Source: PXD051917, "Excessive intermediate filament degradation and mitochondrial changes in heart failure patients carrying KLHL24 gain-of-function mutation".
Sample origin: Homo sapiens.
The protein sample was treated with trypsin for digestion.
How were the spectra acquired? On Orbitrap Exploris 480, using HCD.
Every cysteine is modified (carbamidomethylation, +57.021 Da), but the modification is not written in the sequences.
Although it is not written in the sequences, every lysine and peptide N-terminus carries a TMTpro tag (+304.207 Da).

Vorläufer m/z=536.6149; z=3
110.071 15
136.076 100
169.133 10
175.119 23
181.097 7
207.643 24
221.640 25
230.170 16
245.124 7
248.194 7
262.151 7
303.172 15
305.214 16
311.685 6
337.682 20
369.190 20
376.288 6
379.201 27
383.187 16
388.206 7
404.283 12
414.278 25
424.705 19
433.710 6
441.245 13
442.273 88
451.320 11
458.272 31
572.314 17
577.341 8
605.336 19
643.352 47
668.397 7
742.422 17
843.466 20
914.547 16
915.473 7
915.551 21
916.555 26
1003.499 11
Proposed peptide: HYCTVANPVSR
Certainty: very high, 99%
Mods: only the fixed ones
Formula: C63[13C]7H111N19[15N]2O20S
Calculated monoisotopic mass: 1606.8211 Da
Intensity explained: 69%
Cleavages seen: 9 of 10
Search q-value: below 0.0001
Protein: Major vault protein (MVP, Q14764)
Taxon: Homo sapiens
Order not shown by the fragments: P8-V9
Fragment annotation:
- 136.076: Imm-Y
- 442.273: b1
- 643.352: y6
- 458.272: y4
- 414.278: a1
- 221.640: b1^2+
- 175.119: y1
- 843.466: y8
- 605.336: b2
- 424.705: b4-H2O^2+
- 742.422: y7
- 572.314: y5
- 305.214: whole tag
- 383.187: b3^2+
- 303.172: b2^2+
- 110.071: Imm-H
- 441.245: y4-NH3
- 1003.499: y9
- 577.341: a2
- 262.151: y2
- 245.124: y2-NH3
- 433.710: b4^2+